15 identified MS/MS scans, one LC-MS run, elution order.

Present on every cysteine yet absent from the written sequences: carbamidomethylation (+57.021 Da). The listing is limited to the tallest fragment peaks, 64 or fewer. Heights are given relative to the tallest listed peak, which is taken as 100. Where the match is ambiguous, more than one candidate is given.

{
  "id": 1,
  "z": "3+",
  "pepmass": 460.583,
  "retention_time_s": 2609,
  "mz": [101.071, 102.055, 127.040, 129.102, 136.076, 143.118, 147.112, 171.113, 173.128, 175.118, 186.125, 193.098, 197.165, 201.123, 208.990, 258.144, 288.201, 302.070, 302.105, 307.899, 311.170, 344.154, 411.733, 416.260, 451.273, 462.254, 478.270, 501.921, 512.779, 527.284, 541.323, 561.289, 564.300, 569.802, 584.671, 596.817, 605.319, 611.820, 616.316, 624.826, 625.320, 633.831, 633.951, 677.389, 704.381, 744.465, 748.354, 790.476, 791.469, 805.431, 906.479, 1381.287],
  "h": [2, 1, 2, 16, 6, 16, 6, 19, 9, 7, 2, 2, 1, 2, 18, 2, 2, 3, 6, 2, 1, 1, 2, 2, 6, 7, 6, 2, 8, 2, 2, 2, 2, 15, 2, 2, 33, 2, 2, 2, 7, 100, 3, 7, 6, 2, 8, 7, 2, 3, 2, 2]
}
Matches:
1. LGANTTTYLNRR (99%)
Molecular formula: C58H98N20O19; Stretches of unproven order: T7-R11
Peak assignments: 175.118 y1; 411.733 y6++; 462.254 y7++; 512.779 y8++; 569.802 y9++; 605.319 y10++; 633.831 y11++; 171.113 b2; 541.323 y4-NH3; 704.381 y5-NH3; 805.431 y6-NH3; 906.479 y7-NH3; 561.289 y9-NH3++; 624.826 y11-H2O++; 625.320 y11-NH3++; 143.118 a2; 344.154 int. GANT; 136.076 Y immonium

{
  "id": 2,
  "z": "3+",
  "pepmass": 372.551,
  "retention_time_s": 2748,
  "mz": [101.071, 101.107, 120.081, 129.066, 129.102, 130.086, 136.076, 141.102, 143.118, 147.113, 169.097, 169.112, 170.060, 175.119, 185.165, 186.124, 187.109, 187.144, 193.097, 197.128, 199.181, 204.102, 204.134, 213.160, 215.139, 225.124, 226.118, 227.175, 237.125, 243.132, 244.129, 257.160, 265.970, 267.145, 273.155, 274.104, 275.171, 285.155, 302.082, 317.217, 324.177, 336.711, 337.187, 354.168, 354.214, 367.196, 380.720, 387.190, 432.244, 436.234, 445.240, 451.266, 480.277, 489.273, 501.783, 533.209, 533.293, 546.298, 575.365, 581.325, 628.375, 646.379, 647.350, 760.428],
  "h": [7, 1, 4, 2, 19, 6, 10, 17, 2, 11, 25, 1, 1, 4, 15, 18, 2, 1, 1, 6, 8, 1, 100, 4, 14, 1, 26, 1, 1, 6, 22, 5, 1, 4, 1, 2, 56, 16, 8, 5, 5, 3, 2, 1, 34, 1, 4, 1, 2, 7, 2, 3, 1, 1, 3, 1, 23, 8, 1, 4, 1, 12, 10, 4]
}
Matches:
1. LLELTGGKER (90%)
Molecular formula: C48H86N14O16; Protein: Acetate kinase (ackA, A0A3Q8C9Y6); Protein positions: 188-197; Stretches of unproven order: G7-E9
Peak assignments: 175.119 y1; 489.273 y4; 546.298 y5; 647.350 y6; 324.177 y6++; 760.428 y7; 380.720 y7++; 445.240 y8++; 501.783 y9++; 227.175 b2; 436.234 y8-H2O++; 199.181 a2; 101.107 K immonium
Likely co-fragmented peptide: VLTDGLK/2 at m/z 373.23, with 147.113 y1; 213.160 b2; 317.217 y3; 432.244 y4; 533.293 y5; 646.379 y6

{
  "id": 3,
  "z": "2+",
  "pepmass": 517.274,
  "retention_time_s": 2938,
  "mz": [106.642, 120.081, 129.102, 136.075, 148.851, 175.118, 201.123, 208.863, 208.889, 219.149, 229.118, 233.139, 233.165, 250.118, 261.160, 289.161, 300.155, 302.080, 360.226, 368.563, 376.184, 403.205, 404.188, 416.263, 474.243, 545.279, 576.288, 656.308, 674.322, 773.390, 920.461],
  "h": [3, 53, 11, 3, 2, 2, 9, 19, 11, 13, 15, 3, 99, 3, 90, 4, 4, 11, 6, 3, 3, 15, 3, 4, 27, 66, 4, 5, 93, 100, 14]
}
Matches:
1. LFVEAANGGR (99%)
Molecular formula: C45H72N14O14; Protein: Uncharacterized protein (BSQ49_04565, A0A3Q8CYE1); Protein positions: 244-253; Stretches of unproven order: none
Peak assignments: 175.118 y1; 289.161 y3; 403.205 y4; 474.243 y5; 545.279 y6; 674.322 y7; 773.390 y8; 920.461 y9; 261.160 b2; 360.226 b3; 656.308 y7-H2O; 233.165 a2; 201.123 int. VE-CO; 229.118 int. VE; 300.155 int. VEA; 376.184 int. FVE; 120.081 F immonium

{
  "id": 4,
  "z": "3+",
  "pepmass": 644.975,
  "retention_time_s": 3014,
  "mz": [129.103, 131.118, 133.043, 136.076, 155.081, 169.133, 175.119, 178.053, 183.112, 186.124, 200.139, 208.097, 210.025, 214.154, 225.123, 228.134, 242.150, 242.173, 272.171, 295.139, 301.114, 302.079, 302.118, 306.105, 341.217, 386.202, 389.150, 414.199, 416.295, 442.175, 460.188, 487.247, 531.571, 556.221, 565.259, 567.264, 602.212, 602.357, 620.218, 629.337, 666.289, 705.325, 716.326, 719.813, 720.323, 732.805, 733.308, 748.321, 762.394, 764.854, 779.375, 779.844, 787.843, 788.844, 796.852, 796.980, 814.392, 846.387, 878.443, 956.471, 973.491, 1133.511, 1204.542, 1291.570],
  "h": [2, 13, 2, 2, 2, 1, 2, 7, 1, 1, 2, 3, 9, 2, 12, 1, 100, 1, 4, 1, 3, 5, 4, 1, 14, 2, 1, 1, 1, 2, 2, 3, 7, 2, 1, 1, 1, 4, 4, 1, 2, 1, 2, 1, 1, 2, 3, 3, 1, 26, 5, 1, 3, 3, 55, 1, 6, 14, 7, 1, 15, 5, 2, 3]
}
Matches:
1. LQVPGM(+15.99)SACPNCGELRK (99%)
Molecular formula: C78H133N25O26S3; Protein: Large ribosomal subunit protein bL32 (rpmF, A0A3Q8CXT8); Protein positions: 22-38; Stretches of unproven order: L1-Q2, P10-N11, G13-E14, L15-K17
Peak assignments: 416.295 y3; 602.357 y5; 762.394 y6; 973.491 y8; 487.247 y8++; 1133.511 y9; 567.264 y9++; 1204.542 y10; 1291.570 y11; 719.813 y12++; 748.321 y13++; 796.852 y14++; 531.571 y14+++; 846.387 y15++; 242.150 b2; 341.217 b3; 129.103 y1-H2O; 200.139 y3-NH3++; 956.471 y8-NH3; 716.326 y13-CH4SO++; 764.854 y14-CH4SO++; 787.843 y14-H2O++; 225.123 b2-NH3; 214.154 a2; 155.081 int. PG; 228.134 int. QV; 302.118 int. PGM(+15.99); 389.150 int. PGM(+15.99)S; 460.188 int. CGEL; 620.218 int. PGM(+15.99)SAC; 133.043 C(cam) immonium

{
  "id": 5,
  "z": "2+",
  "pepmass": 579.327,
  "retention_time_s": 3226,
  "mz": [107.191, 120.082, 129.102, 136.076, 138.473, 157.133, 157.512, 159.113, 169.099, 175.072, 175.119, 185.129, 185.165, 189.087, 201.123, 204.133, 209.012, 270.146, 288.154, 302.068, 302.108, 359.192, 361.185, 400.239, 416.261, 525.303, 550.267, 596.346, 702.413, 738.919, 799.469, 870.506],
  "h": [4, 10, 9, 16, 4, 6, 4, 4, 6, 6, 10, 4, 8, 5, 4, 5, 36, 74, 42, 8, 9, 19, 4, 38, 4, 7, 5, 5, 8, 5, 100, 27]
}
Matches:
1. SSIAPGSVAIAGK (90%)
Molecular formula: C50H88N14O17; Protein: Allophanate hydrolase (BSQ49_01285, A0A3Q8CC38); Protein positions: 162-174; Stretches of unproven order: G6-A11, G12-K13
Peak assignments: 204.133 y2; 702.413 y8; 799.469 y9; 400.239 y9++; 870.506 y10; 175.072 b2; 288.154 b3; 359.192 b4; 129.102 y1-H2O; 270.146 b3-H2O; 157.133 int. IA-CO; 169.099 int. AP; 185.129 int. IA; 201.123 int. SI; 525.303 int. PGSVAI

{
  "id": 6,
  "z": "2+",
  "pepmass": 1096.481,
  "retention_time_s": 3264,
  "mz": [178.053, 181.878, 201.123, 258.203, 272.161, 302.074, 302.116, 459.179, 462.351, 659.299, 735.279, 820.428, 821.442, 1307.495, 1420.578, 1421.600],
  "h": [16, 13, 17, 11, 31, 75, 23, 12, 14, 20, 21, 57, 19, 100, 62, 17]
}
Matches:
1. SLAANSDIISDNQQNDDDEK (90%)
Molecular formula: C86H138N26O41; Protein: Integral membrane protein (BSQ49_11130, A0A3S6QSG4); Protein positions: 233-252; Stretches of unproven order: S1-L2, A4-D7, S10-Q14, N15-K20
Peak assignments: 735.279 y6; 1307.495 y11; 1420.578 y12; 201.123 b2; 272.161 b3; 659.299 b7

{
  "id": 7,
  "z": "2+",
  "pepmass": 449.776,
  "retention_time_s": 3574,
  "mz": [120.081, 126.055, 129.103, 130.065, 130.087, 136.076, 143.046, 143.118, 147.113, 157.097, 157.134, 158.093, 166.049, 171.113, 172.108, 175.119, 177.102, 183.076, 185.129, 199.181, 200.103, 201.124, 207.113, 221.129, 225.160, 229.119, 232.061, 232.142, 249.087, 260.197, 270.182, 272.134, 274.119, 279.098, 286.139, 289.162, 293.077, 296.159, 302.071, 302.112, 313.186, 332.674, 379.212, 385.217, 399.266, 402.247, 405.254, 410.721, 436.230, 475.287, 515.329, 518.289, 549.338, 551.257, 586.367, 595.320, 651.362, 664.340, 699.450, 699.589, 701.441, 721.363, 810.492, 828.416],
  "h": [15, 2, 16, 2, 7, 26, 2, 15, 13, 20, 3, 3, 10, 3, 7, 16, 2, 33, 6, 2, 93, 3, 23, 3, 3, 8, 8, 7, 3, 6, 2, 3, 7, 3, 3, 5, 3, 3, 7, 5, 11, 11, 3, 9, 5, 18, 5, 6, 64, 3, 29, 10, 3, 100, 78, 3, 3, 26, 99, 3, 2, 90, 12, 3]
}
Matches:
1. AQIAILNR (99%)
Molecular formula: C39H71N13O11; Protein: DNA-binding response regulator (BSQ49_11700, A0A3Q8CEQ3); Protein positions: 115-122; Stretches of unproven order: A1-Q2
Peak assignments: 175.119 y1; 289.162 y2; 402.247 y3; 515.329 y4; 586.367 y5; 699.450 y6; 200.103 b2; 313.186 b3; 158.093 y1-NH3; 272.134 y2-NH3; 385.217 y3-NH3; 810.492 y7-NH3; 183.076 b2-NH3; 296.159 b3-NH3; 172.108 a2; 157.134 int. IA-CO; 185.129 int. IA

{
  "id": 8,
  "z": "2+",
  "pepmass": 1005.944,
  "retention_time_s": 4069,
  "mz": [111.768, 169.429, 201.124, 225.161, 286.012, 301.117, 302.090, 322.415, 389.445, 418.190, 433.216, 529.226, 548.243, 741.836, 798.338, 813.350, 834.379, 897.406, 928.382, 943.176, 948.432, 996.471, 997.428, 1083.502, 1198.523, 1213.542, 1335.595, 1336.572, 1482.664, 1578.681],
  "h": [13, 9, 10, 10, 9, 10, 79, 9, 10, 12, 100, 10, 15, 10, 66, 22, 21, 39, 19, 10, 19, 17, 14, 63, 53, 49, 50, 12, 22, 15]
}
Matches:
1. DLDGQFHDSVVSYDGSNR (99%)
Molecular formula: C84H123N25O33; Stretches of unproven order: L2-D3, G4-Q5, S12-Y13, G15-R18
Peak assignments: 433.216 y4; 548.243 y5; 798.338 y7; 897.406 y8; 996.471 y9; 1083.502 y10; 1198.523 y11; 1335.595 y12; 1482.664 y13; 741.836 y13++; 834.379 y15++; 948.432 y17++; 529.226 b5; 813.350 b7; 928.382 b8; 1213.542 b11; 1578.681 b14; 201.124 a2; 997.428 parent-NH3++; 301.117 int. DGQ

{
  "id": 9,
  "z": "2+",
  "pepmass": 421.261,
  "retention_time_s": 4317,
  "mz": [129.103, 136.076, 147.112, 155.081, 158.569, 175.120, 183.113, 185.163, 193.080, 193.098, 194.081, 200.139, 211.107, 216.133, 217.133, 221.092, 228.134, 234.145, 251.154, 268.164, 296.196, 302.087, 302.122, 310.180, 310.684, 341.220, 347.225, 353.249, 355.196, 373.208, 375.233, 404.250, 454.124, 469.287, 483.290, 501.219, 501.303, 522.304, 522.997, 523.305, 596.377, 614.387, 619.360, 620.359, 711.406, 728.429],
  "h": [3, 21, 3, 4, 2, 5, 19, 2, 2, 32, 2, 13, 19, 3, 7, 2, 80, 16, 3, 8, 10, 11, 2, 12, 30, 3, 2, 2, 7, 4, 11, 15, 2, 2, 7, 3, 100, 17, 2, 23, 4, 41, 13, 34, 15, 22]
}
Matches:
1. LNLPGLSK (99%)
Molecular formula: C38H68N10O11; Protein: Septation ring formation regulator EzrA (ezrA, A0A3Q8C978); Protein positions: 436-443; Stretches of unproven order: none
Peak assignments: 147.112 y1; 234.145 y2; 347.225 y3; 404.250 y4; 501.303 y5; 251.154 y5++; 614.387 y6; 728.429 y7; 228.134 b2; 341.220 b3; 129.103 y1-H2O; 216.133 y2-H2O; 483.290 y5-H2O; 596.377 y6-H2O; 711.406 y7-NH3; 211.107 b2-NH3; 200.139 a2; 155.081 int. PG; 268.164 int. LPG; 355.196 int. PGLS

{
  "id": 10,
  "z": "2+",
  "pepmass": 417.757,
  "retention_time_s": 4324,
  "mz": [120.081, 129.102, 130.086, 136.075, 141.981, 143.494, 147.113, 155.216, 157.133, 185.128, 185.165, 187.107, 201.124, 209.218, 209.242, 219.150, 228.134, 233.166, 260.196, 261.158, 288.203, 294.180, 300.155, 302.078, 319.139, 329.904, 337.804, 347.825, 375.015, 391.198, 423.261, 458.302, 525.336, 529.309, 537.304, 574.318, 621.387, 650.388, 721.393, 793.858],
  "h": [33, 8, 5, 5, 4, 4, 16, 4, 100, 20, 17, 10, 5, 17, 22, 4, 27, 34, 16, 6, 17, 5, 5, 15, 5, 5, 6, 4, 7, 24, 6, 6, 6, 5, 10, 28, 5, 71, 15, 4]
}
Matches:
1. AILNYLK (99%)
Molecular formula: C40H67N9O10; Protein: Glycosyl transferase family 2 (BSQ49_06790, A0A3Q8C9Q7); Protein positions: 280-286; Stretches of unproven order: A1-I2
Peak assignments: 147.113 y1; 260.196 y2; 423.261 y3; 537.304 y4; 650.388 y5; 185.128 b2; 129.102 y1-H2O; 130.086 y1-NH3; 157.133 a2; 228.134 int. LN; 391.198 int. LNY; 136.075 Y immonium

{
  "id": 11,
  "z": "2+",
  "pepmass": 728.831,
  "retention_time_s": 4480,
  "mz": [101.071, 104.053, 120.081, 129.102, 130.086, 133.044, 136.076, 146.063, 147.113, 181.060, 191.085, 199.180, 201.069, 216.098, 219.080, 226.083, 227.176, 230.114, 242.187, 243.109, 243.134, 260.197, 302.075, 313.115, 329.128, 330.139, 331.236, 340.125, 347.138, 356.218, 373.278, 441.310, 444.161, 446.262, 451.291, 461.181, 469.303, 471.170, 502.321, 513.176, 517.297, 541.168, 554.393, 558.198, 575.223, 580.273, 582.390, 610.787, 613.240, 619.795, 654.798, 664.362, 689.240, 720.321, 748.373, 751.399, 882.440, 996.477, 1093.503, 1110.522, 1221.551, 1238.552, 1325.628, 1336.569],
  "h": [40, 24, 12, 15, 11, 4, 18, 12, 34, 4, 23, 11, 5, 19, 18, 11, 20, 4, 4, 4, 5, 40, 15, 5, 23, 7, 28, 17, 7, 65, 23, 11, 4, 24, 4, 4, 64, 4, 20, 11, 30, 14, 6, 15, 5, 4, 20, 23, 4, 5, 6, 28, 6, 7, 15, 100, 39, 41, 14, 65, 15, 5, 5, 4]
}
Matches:
1. MSQNNMSFADALK (99%)
Molecular formula: C60H97N17O21S2; Protein: Homoserine dehydrogenase (BSQ49_00345, A0A3Q8CRX6); Protein positions: 169-181; Stretches of unproven order: none
Peak assignments: 147.113 y1; 260.197 y2; 331.236 y3; 446.262 y4; 517.297 y5; 664.362 y6; 751.399 y7; 882.440 y8; 996.477 y9; 1110.522 y10; 619.795 y11++; 1325.628 y12; 219.080 b2; 347.138 b3; 461.181 b4; 575.223 b5; 129.102 y1-H2O; 130.086 y1-NH3; 242.187 y2-H2O; 1093.503 y10-NH3; 1221.551 y11-NH3; 610.787 y11-H2O++; 654.798 y12-NH3++; 201.069 b2-H2O; 329.128 b3-H2O; 558.198 b5-NH3; 689.240 b6-NH3; 191.085 a2; 720.321 parent-NH3++; 216.098 int. SQ; 243.109 int. QN; 330.139 int. SQN; 101.071 Q immonium; 104.053 M immonium; 120.081 F immonium

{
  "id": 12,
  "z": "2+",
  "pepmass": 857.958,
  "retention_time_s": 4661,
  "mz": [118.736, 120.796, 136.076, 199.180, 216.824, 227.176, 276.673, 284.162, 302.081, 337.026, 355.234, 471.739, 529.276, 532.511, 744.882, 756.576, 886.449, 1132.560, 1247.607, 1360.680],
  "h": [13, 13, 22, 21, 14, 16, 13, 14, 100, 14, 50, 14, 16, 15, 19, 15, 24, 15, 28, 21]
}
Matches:
1. LLQLDFVNKDEQPR (90%)
Molecular formula: C76H123N21O24; Protein: Bifunctional purine biosynthesis protein PurH (purH, A0A3Q8CX91); Protein positions: 348-361; Stretches of unproven order: F6-V7, N8-D10, E11-R14
Peak assignments: 529.276 y4; 886.449 y7; 1132.560 y9; 1247.607 y10; 1360.680 y11; 744.882 y12++; 227.176 b2; 355.234 b3; 199.180 a2

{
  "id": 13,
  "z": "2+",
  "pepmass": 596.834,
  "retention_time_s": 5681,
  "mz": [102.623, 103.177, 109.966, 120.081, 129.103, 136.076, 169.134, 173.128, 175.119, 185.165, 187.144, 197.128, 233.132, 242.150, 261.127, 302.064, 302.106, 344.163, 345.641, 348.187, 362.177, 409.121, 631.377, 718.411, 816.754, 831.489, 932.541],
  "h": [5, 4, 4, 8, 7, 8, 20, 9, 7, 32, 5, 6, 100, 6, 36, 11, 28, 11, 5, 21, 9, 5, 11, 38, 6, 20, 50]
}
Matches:
1. M(+15.99)ITLSGIIGSGK (90%)
Molecular formula: C51H93N13O17S; Stretches of unproven order: M1-I2, G6-I8, G9-K12
Peak assignments: 348.187 y4; 631.377 y7; 718.411 y8; 831.489 y9; 932.541 y10; 261.127 b2; 362.177 b3; 129.103 y1-H2O; 197.128 b2-CH4SO; 344.163 b3-H2O; 233.132 a2

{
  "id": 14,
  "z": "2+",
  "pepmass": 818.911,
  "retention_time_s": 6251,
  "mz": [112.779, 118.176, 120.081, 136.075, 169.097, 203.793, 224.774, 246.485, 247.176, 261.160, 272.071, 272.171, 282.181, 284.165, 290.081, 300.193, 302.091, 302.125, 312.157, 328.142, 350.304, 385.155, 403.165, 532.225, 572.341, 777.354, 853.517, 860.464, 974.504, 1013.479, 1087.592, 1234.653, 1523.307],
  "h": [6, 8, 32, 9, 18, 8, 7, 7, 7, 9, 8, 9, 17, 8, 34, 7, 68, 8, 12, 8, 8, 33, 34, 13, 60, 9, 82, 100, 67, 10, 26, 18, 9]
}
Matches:
1. ECLFLNPGSISFPR (90%)
Molecular formula: C74H113N19O21S; Protein: Phosphoesterase (BSQ49_03795, A0A3Q8CK04); Protein positions: 120-133; Stretches of unproven order: E1-C2, P7-F12, P13-R14
Peak assignments: 272.171 y2; 860.464 y8; 974.504 y9; 1087.592 y10; 1234.653 y11; 290.081 b2; 403.165 b3; 777.354 b6; 272.071 b2-H2O; 385.155 b3-H2O; 532.225 b4-H2O; 261.160 int. LF; 120.081 F immonium

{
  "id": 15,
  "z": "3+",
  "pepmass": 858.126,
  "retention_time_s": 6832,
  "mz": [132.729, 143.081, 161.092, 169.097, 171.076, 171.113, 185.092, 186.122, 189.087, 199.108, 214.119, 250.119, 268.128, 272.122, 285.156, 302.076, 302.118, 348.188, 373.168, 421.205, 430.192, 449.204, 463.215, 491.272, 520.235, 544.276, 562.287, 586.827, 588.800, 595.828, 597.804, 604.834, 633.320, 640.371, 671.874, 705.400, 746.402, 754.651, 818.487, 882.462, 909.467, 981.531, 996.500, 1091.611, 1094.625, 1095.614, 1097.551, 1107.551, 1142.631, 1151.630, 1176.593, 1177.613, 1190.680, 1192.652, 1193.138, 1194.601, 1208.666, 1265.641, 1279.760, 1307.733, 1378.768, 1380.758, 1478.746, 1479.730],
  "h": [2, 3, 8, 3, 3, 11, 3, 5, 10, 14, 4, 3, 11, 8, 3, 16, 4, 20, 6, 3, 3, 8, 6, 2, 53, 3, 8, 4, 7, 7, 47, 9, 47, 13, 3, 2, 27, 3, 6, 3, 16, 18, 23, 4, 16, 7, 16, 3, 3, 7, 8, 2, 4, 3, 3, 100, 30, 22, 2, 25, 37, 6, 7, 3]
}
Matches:
1. TSTTGLLAHVLGGVAPTSYLIGDGSGK (99%)
Molecular formula: C113H186N30O38; Protein: UDP-N-acetylmuramate--L-alanine ligase (murC, A0A3S6QPZ9); Protein positions: 116-142; Stretches of unproven order: T1-S2, T3-H9, G24-K27
Peak assignments: 348.188 y4; 463.215 y5; 520.235 y6; 633.320 y7; 746.402 y8; 909.467 y9; 996.500 y10; 1097.551 y11; 1194.601 y12; 597.804 y12++; 1265.641 y13; 1478.746 y16; 1192.652 y25++; 189.087 b2; 882.462 b9; 981.531 b10; 491.272 b10++; 1094.625 b11; 1151.630 b12; 1208.666 b13; 604.834 b13++; 1307.733 b14; 1378.768 b15; 186.122 y2-H2O; 1176.593 y12-H2O; 588.800 y12-H2O++; 171.076 b2-H2O; 272.122 b3-H2O; 373.168 b4-H2O; 430.192 b5-H2O; 595.828 b13-H2O++; 161.092 a2; 169.097 int. AP; 171.113 int. GL; 199.108 int. PT; 214.119 int. GGV; 285.156 int. GGVA; 449.204 int. PTSY; 562.287 int. PTSYL

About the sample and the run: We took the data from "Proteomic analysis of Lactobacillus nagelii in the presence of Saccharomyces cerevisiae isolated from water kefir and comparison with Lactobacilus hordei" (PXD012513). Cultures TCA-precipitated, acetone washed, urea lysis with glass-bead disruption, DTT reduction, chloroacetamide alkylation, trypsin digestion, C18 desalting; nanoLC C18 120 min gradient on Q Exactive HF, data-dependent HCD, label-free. Conditions of this sample: organism: Liquorilactobacillus hordei; strain: TMW 1.1822; material: whole culture cells; treatment: none (single culture); time: 10 hour; medium: water kefir medium. Protein digestion was performed with trypsin. Precursors were fragmented using HCD; instrument: Q Exactive HF.